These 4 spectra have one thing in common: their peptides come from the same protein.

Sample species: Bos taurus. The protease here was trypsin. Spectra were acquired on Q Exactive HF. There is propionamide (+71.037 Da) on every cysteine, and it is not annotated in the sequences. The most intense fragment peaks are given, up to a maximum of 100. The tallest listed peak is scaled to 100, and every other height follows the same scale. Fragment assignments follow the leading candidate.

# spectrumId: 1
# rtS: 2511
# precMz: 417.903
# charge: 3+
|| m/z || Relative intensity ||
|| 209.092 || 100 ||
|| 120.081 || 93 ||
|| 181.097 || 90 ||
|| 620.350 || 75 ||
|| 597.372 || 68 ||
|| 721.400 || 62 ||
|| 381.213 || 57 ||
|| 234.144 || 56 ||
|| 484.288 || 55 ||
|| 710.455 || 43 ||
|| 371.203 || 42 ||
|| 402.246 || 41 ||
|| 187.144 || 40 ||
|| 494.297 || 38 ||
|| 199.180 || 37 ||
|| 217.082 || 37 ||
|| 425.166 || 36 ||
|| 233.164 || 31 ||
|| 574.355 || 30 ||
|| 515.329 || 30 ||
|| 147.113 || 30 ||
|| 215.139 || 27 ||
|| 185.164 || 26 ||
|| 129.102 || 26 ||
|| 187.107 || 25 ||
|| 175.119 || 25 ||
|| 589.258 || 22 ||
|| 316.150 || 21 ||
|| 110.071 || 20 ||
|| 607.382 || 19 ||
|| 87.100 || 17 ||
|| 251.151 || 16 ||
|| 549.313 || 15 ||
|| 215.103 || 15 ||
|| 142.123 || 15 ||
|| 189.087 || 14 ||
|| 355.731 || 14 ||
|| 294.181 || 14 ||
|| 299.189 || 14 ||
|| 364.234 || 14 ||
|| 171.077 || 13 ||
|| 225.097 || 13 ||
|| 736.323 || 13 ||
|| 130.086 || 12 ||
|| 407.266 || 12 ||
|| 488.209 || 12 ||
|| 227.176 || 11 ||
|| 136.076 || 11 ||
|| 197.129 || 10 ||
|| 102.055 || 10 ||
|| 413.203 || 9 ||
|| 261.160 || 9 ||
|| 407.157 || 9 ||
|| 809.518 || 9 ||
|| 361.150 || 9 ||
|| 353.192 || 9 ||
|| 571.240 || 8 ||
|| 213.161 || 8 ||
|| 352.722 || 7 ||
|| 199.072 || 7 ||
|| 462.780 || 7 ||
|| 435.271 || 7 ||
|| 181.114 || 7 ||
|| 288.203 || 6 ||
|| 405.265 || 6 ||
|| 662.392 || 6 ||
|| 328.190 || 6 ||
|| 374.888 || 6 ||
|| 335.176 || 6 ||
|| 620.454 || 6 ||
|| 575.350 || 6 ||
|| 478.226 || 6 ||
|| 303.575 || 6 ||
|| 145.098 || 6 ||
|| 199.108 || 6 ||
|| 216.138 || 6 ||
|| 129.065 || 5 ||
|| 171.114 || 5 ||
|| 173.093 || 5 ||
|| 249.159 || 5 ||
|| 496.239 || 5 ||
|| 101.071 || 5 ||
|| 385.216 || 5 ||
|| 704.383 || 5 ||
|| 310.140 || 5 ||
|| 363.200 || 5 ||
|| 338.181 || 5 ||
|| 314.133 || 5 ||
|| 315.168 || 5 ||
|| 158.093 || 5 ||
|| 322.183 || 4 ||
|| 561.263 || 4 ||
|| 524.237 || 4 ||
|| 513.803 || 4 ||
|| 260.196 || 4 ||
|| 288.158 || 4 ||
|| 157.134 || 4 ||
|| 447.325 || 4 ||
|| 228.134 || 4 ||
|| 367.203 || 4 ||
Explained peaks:
mz,ion
147.113,y(1) +K
234.144,y(2) +S
371.203,y(3) +H
484.288,y(4) +I
597.372,y(5) +I
299.189,y(5)²⁺
710.455,y(6) +I
355.731,y(6)²⁺
809.518,y(7) +V
405.265,y(7)²⁺
462.780,y(8)²⁺ +D
374.888,y(10)³⁺ +PT
129.102,y(1)-H2O
130.086,y(1)-NH3
353.192,y(3)-H2O
209.092,b(2)-H2O
310.140,b(3)-H2O
425.166,b(4)-H2O
524.237,b(5)-H2O
102.055,a(1)
199.108,a(2)
314.133,internal-PTD
316.150,internal-TDV
338.181,internal-IHS
364.234,internal-IIH
413.203,internal-PTDV
110.071,imm H
Peptide call: EPTDVIIIHSK
Conf.: 0.99

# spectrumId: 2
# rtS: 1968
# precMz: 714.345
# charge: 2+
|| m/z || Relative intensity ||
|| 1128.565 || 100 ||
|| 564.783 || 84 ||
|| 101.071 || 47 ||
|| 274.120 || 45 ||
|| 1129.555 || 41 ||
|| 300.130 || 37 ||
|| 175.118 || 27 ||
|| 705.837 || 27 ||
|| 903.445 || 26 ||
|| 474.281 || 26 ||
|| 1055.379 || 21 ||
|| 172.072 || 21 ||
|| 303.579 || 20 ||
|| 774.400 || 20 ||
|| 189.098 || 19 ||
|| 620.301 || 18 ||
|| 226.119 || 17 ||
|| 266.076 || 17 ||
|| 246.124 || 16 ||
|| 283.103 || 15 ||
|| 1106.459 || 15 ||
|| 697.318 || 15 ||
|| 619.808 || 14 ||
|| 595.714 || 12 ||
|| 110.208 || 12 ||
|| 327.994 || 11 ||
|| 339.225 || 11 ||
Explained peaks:
mz,ion
175.118,y(1) +R
474.281,y(3) +WL
774.400,y(5) +HY
903.445,y(6) +E
1128.565,y(8) +PQ
564.783,y(8)²⁺
172.072,b(2) +NG
300.130,b(3) +Q
619.808,y(9)-H2O²⁺
620.301,y(9)-NH3²⁺
283.103,b(3)-NH3
705.837,p-NH3²⁺
226.119,internal-QP
101.071,imm Q
Peptide call: NGQPQEHYWLR
Conf.: 0.99

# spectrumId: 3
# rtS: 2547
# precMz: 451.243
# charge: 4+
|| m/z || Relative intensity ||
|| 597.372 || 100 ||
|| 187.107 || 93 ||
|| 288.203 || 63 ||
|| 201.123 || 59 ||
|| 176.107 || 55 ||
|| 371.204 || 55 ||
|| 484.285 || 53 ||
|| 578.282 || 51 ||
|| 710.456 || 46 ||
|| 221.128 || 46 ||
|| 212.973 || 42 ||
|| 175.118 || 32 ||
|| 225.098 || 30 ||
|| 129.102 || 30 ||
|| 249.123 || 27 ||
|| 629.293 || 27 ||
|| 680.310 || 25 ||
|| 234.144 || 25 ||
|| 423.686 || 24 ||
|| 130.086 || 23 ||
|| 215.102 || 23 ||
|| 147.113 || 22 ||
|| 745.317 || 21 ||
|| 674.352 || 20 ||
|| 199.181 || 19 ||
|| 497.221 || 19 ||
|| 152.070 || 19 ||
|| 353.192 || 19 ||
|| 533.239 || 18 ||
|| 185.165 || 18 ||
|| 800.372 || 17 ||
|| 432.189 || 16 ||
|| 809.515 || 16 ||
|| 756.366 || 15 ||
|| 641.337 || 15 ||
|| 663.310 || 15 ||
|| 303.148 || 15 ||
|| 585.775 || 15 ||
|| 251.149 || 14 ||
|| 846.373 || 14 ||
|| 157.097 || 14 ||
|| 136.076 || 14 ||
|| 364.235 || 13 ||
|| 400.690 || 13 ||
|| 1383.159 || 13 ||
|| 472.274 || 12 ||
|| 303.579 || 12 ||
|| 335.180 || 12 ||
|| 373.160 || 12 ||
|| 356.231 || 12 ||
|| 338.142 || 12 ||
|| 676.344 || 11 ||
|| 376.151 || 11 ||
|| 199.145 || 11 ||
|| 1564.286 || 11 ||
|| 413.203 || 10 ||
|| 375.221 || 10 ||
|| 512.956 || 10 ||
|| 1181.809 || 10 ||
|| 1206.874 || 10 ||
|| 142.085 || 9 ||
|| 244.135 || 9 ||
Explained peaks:
mz,ion
147.113,y(1) +K
234.144,y(2) +S
371.204,y(3) +H
484.285,y(4) +I
597.372,y(5) +I
710.456,y(6) +I
809.515,y(7) +V
249.123,b(2) +FT
680.310,b(5) +CKE
497.221,b(8)²⁺ +PTD
129.102,y(1)-H2O
130.086,y(1)-NH3
353.192,y(3)-H2O
221.128,a(2)
364.235,internal-IIH
413.203,internal-PTDV
432.189,internal-CKE
533.239,internal-TCKE
Peptide call: FTCKEPTDVIIIHSK
Conf.: 0.99

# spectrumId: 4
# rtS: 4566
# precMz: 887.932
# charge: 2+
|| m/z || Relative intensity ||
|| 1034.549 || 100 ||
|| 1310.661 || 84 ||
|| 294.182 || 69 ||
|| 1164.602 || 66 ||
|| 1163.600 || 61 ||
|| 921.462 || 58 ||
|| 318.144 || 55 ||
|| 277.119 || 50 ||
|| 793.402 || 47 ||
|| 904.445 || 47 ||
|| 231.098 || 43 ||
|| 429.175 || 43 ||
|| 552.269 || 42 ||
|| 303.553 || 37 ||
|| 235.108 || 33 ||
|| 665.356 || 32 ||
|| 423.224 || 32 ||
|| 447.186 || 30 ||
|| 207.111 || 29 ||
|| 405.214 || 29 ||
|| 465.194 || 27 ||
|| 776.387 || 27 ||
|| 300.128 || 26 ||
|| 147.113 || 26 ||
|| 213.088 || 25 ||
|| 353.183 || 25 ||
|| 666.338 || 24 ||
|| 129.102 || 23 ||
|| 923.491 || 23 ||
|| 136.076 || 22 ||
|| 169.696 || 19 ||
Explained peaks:
mz,ion
147.113,y(1) +K
294.182,y(2) +F
423.224,y(3) +E
552.269,y(4) +E
665.356,y(5) +L
793.402,y(6) +Q
921.462,y(7) +Q
1034.549,y(8) +L
1163.600,y(9) +E
1310.661,y(10) +F
235.108,b(2) +FS
465.194,b(4) +TE
129.102,y(1)-H2O
405.214,y(3)-H2O
776.387,y(6)-NH3
904.445,y(7)-NH3
318.144,b(3)-H2O
447.186,b(4)-H2O
207.111,a(2)
213.088,internal-TE-H2O
231.098,internal-TE
277.119,internal-EF
1164.602,y(9) iso1
Peptide call: FSTEFELQQLEEFK
Conf.: 0.99

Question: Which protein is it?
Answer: Aminopeptidase N (ANPEP, P79098).

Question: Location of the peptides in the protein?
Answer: FTCKEPTDVIIIHSK (108-122), EPTDVIIIHSK (112-122), NGQPQEHYWLR (591-601), FSTEFELQQLEEFK (908-921).

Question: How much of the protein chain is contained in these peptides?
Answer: 40 out of 965 residues (4%).